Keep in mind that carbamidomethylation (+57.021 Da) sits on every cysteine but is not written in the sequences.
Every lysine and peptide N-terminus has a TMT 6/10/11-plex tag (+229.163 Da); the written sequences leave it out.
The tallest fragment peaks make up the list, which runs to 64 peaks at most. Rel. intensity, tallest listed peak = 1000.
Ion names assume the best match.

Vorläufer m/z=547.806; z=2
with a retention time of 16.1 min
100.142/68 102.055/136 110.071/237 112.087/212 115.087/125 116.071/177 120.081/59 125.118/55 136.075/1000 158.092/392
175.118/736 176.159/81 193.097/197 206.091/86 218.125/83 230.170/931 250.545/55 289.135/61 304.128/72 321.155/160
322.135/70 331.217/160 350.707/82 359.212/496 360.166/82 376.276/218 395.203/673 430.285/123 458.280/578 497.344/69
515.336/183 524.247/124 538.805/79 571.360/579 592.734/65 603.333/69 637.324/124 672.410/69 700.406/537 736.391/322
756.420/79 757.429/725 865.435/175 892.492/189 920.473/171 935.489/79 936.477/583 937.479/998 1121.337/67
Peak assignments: y1 = 175.118, y3 = 395.203, y4 = 524.247, y5 = 637.324, y6 = 736.391, b1 = 359.212, b2 = 458.280, b3 = 571.360, b4 = 700.406, b5 = 757.429, y1-NH3 = 158.092, y2-NH3 = 321.155, a1 = 331.217, a2 = 430.285, a4 = 672.410, p-H2O(2+) = 538.805, imm. E = 102.055, imm. R-NH3 = 112.087, imm. Y = 136.075, whole tag = 230.170
Best hit: EVLEGYR
Confidence in the match: 70%
Runners-up: EVIEGYR, 30%
Neutral mass: 1093.597 Da

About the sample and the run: The sample was taken from Gallus gallus. The sample: strain: specific-pathogen-free chicken; material: bursa of Fabricius; fraction: 5. Digestion of the proteins employed trypsin. For these measurements the instrument was Q Exactive Plus and fragmentation was done by HCD.